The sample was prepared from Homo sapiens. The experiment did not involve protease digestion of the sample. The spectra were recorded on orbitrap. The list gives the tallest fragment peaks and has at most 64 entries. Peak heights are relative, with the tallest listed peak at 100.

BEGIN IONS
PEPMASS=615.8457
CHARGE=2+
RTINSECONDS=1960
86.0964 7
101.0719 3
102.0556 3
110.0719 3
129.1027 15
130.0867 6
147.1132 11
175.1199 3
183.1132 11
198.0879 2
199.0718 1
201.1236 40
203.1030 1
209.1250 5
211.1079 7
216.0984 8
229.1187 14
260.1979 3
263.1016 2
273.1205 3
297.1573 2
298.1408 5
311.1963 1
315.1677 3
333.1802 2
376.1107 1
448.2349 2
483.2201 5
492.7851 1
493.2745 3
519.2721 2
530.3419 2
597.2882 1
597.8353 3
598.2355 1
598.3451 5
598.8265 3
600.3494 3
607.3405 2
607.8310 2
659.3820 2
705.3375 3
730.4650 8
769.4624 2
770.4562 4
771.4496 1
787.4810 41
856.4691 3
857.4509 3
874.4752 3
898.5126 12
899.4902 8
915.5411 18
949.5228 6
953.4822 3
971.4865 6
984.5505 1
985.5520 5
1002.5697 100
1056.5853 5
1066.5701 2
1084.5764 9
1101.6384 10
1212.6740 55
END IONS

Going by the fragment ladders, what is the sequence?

For precursor m/z 615.8457 and charge 2+: neutral mass 1229.677 Da.

y ladder, starting at 19.018 for water plus a proton, read from the C-terminus:
y1 147.1132: +128.0954 = K
y2 260.1979: +113.0847 = L/I
y4 530.3419: +270.1440 = maybe N + R; order not shown
y6 730.4650: +200.1231 = maybe L/I + S, or T + V; order not shown
y7 787.4810: +57.0160 = G
y8 915.5411: +128.0601 = Q
y9 1002.5697: +87.0286 = S
y10 1101.6384: +99.0687 = V
Whole peptide (MH+) minus the last y ion: 129.05 = E

b fragments, read from the N-terminus, starting with one proton (1.007):
b2 229.1187: +228.1114 = maybe D + L/I, or E + V, or M + P; order not shown
b? 857.4509: +628.3322 = residues left unassigned
b? 971.4865: +114.0356 = N
b? 1084.5764: +113.0899 = L/I
Remainder from the last b ion to MH+ minus water: 128.10 = K

From b 857.4509, y 530.3419 and the neutral mass: 156.10 = R

Partial sequence: EVSQG[200.1231 Da]RNLK. L stands for leucine or isoleucine, which have the same mass.

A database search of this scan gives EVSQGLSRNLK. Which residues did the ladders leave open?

LS weighs 200.116, for the gap of 200.1231.
The whole peptide comes to 1229.673 Da, against 1229.677 measured.

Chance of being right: 99%
Interpreted peaks:
L/I immonium 86.0964
Q immonium 101.0719
a1 102.0556
y1-H2O 129.1027
y1-NH3 130.0867
y1 147.1132
int(SQ-H2O) 198.0879
a2 201.1236
b2-H2O 211.1079
int(SQ) 216.0984
b2 229.1187
y2 260.1979
int(SQG) 273.1205
int(VSQ-H2O) 297.1573
b3-H2O 298.1408
int(VSQ) 315.1677
b5-H2O 483.2201
y9-H2O++ 492.7851
y9-NH3++ 493.2745
y4 530.3419
b6-NH3 597.2882
y5-NH3 600.3494
y6 730.4650
y7-H2O 769.4624
y7-NH3 770.4562
y7 787.4810
b8 857.4509
y8-NH3 898.5126
y8 915.5411
b9-H2O 953.4822
b9 971.4865
y9-H2O 984.5505
y9-NH3 985.5520
y9 1002.5697
a10 1056.5853
b10-H2O 1066.5701
b10 1084.5764
y10 1101.6384